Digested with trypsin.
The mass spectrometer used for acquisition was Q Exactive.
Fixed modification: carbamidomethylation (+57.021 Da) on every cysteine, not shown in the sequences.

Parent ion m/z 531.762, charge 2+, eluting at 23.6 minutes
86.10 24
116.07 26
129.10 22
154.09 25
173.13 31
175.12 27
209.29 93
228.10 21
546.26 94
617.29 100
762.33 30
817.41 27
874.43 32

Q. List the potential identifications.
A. STGSLAGQADR
Est. probability: 99%

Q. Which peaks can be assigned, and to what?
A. y1 175.12 | y5 546.26 | y6 617.29 | y8 817.41 | y9 874.43 | b3-H2O 228.10 | immonium L/I 86.10

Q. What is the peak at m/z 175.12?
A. The ion at m/z 175.12 is y1, corresponding to the last residue (R), charge 1+.